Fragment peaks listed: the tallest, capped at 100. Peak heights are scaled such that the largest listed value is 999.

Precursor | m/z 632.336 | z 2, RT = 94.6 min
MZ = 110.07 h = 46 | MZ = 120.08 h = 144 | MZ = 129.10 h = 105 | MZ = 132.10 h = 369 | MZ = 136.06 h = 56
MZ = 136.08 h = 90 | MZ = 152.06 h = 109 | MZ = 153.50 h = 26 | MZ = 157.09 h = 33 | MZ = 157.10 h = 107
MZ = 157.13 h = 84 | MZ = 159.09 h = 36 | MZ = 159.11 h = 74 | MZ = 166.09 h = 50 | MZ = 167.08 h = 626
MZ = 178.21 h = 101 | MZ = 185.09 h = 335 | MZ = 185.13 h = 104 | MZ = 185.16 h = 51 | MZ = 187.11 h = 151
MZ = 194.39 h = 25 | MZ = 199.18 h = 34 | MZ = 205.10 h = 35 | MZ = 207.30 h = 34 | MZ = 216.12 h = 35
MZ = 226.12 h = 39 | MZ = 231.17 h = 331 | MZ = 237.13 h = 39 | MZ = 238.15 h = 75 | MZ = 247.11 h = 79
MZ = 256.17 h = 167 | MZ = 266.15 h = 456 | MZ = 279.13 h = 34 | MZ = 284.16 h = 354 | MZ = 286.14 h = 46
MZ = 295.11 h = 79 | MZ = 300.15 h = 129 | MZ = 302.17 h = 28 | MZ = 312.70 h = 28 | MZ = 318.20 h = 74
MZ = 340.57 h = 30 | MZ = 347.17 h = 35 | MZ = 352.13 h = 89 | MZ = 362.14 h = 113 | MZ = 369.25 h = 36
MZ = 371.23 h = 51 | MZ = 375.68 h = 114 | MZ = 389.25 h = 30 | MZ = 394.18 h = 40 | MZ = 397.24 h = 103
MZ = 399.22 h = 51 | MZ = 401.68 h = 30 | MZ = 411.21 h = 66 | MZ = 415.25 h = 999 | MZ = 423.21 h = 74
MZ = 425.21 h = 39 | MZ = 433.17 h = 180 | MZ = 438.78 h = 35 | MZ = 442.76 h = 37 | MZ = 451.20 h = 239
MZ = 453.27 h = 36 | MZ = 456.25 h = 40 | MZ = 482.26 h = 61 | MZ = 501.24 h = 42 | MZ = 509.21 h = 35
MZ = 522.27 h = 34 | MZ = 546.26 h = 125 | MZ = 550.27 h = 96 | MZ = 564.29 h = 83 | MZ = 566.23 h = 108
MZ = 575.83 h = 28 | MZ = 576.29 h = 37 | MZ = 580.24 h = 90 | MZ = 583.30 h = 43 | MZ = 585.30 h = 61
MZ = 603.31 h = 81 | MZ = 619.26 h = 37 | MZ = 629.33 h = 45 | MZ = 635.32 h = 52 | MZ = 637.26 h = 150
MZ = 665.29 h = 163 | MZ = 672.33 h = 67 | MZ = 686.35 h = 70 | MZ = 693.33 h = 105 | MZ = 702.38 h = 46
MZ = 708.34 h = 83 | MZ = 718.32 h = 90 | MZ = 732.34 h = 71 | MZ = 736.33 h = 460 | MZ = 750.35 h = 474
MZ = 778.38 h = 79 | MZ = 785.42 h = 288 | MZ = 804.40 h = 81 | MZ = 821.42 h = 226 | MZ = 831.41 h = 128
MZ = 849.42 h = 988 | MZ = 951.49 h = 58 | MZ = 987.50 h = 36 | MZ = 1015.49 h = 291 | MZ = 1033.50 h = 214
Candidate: IADVM[Oxidation]FGVPSVI
P(correct): 99%
Could also be: nothing close
Modified residues: oxidation on M5 | Formula: C58H94N12O17S | Calculated mass: 1262.6581 Da | Explained intensity: 57% | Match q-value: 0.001 | Taxon: Homo sapiens | Measured neutral mass: 1262.657 Da | Residues the ladder does not order: I1-A2
What each peak is: 120.08 -> Imm-F | 132.10 -> y1 | 157.13 -> a2 | 185.13 -> b2 | 231.17 -> y2 | 266.15 -> int(VPS-H2O) | 284.16 -> int(VPS) | 286.14 -> int(ADV) | 300.15 -> b3 | 318.20 -> y3 | 352.13 -> int(M[Oxidation]FG) | 362.14 -> int(DVM[Oxidation]) | 371.23 -> a4 | 394.18 -> int(VM[Oxidation]F) | 397.24 -> y4-H2O | 399.22 -> b4 | 415.25 -> y4 | 433.17 -> int(ADVM[Oxidation]) | 451.20 -> int(VM[Oxidation]FG) | 482.26 -> b5-CH4SO | 509.21 -> int(DVM[Oxidation]F) | 546.26 -> b5 | 629.33 -> b6-CH4SO | 686.35 -> b7-CH4SO | 693.33 -> b6 | 732.34 -> b7-H2O | 750.35 -> b7 | 785.42 -> b8-CH4SO | 821.42 -> a8 | 831.41 -> b8-H2O | 849.42 -> b8 | 1015.49 -> b10-H2O | 1033.50 -> b10

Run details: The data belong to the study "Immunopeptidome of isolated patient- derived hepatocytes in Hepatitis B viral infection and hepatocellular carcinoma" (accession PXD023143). Sample origin: Homo sapiens. The sample: extract: HLA-I bound peptides (immunoprecipitation). Keep in mind that nobody digested this sample with a protease before measuring it. Instrument and fragmentation method: Orbitrap Fusion Lumos, HCD.